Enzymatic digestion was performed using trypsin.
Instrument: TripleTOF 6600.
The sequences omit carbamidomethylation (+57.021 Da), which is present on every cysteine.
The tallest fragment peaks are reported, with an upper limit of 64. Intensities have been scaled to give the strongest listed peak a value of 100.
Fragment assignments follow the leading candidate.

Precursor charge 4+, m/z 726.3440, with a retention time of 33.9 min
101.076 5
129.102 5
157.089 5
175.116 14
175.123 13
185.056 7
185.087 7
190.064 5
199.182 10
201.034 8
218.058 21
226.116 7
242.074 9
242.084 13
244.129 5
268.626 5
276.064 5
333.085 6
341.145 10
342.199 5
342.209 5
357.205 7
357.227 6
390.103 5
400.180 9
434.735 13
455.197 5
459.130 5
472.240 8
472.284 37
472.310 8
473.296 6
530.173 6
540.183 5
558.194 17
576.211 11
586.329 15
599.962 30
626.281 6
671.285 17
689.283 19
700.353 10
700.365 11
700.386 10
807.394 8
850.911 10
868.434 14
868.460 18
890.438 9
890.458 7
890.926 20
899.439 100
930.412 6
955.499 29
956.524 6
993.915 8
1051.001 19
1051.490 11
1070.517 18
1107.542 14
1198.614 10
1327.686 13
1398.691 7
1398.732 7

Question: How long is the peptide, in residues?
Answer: Residue count: 28.

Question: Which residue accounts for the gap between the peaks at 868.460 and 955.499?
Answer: gap=87.039; residue=serine (S); residue mass=87.032

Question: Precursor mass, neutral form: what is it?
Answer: With 1.00728 as the proton mass, (m/z − 1.00728) × 4 = 2901.347 Da.

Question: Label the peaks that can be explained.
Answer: 175.116 -> y1, 185.087 -> int. PS, 190.064 -> a2, 218.058 -> b2, 244.129 -> int. KD, 276.064 -> int. CD, 333.085 -> b3, 342.199 -> int. LID, 357.227 -> y3-18, 390.103 -> b4, 400.180 -> int. TPSN, 434.735 -> y8^2, 459.130 -> b5-18, 472.284 -> y4, 473.296 -> y4 13C, 558.194 -> b6-18, 576.211 -> b6, 586.329 -> y5, 599.962 -> y17^3, 671.285 -> b7-18, 689.283 -> b7, 700.365 -> y6, 807.394 -> y15^2, 850.911 -> y16^2, 868.460 -> y8, 890.438 -> y17-18^2, 890.926 -> y17-17^2, 899.439 -> y17^2, 955.499 -> y9, 1051.001 -> y20^2, 1051.490 -> y20^2 13C, 1070.517 -> y10, 1107.542 -> y21^2, 1198.614 -> y11, 1398.691 -> y13

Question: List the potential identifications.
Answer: GCDGSVLIDSTPSNTAEKDSPANNPSLR
Posterior probability: 0.99

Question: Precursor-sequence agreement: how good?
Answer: With a calculated m/z of 726.3425, the error comes to +2.0 ppm.

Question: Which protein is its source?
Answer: Peroxidase 5 (GSVIVT00037159001, A7QEU4), residues 74 to 101 (not unique: other genes encoding it, 2).

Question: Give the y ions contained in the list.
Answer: y1, y4, y5, y6, y8, y9, y10, y11, y13, y15, y16, y17, y20 and y21.